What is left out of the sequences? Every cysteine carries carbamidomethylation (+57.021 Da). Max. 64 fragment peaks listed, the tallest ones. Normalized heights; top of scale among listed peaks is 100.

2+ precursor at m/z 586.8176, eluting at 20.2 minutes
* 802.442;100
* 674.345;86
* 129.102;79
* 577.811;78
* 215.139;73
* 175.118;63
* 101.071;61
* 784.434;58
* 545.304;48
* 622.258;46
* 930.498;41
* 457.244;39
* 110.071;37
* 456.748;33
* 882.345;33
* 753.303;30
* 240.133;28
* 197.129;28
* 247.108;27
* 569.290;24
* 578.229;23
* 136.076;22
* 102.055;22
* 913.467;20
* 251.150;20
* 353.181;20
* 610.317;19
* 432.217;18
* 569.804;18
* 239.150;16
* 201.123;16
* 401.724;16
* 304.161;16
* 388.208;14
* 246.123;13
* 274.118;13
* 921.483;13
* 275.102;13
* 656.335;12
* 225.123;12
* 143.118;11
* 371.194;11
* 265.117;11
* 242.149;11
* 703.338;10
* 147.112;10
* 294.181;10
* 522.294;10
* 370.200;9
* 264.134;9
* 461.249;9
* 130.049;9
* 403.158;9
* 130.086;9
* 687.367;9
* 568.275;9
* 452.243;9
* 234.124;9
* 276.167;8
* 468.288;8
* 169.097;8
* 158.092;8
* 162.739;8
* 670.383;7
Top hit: ELQKELQER, secure, 99%
Modifications: none | Molecular formula: C49H85N15O18 | Mass error: +0.8 ppm | Matched intensity: 56% | Bonds covered: 8 of 8 | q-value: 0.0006 | Species: Homo sapiens | Neutral mass: 1171.621 Da
Ion assignments: 802.442 y6, 674.345 y5, 577.811 p-H2O++, 215.139 a2, 175.118 y1, 101.071 immonium Q, 784.434 y6-H2O, 545.304 y4, 930.498 y7, 457.244 y7-NH3++, 456.748 y7-H2O++, 102.055 a1, 913.467 y7-NH3, 353.181 b3-H2O, 610.317 b5-H2O, 432.217 y3, 401.724 y6++, 304.161 y2, 656.335 y5-H2O, 225.123 b2-H2O, 371.194 b3, 242.149 internal LQ, 522.294 y8++, 158.092 y1-NH3

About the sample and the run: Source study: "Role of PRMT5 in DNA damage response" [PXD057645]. Derived from Homo sapiens. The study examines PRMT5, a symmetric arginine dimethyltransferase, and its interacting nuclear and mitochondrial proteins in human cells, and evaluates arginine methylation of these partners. Enzymatic digestion was performed using trypsin. Mass spectrometer Orbitrap Exploris 240, fragmentation HCD.